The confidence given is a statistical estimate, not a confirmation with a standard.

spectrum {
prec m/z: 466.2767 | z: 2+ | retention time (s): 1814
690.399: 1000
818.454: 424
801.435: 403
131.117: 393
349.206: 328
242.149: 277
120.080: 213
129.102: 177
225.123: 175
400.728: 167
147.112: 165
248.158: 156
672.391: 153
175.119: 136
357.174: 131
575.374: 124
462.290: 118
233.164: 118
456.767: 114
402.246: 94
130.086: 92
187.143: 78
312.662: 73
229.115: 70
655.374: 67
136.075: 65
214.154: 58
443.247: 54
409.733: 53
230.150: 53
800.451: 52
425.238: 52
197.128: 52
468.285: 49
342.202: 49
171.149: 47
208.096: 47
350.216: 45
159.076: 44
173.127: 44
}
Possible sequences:
- LQDLLTTK	0.99
Mods: none | Calculated mass: 930.5386 Da | Bond coverage: 7 of 7 | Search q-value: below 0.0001 | From protein: ELKS/RAB6-interacting/CAST family member 2 (elks-1, O44490) | Organism: Caenorhabditis elegans | Precursor neutral mass: 930.539 Da
Ion assignments:
- y1, 147.112
- y2, 248.158
- y3, 349.206
- y4, 462.290
- y5, 575.374
- y6, 690.399
- y7, 818.454
- y7^2, 409.733
- b2, 242.149
- b3, 357.174
- y1-H2O, 129.102
- y1-NH3, 130.086
- y2-H2O, 230.150
- y6-H2O, 672.391
- y7-H2O, 800.451
- y7-NH3, 801.435
- y7-H2O^2, 400.728
- b2-NH3, 225.123
- a2, 214.154
- internal DLL, 342.202
- internal DLLT, 443.247

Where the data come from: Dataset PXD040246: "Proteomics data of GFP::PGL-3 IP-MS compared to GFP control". The sample was obtained from Caenorhabditis elegans. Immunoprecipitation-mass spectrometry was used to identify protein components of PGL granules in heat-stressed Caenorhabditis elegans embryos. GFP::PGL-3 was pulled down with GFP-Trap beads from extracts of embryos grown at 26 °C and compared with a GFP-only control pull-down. Embryo extracts incubated with GFP-Trap beads, washed, boiled in SDS buffer, SDS-PAGE and in-gel digestion; nanoLC (C18, 73-min gradient) on Orbitrap Exploris 480 with FAIMS Pro (CV -45/-65), DDA, label-free quantification. Sample details: material: embryos; treatment: heat stress (26 °C); extract: GFP-Trap immunoprecipitation. Proteins were digested with trypsin. Measured on Orbitrap Exploris 480 (HCD).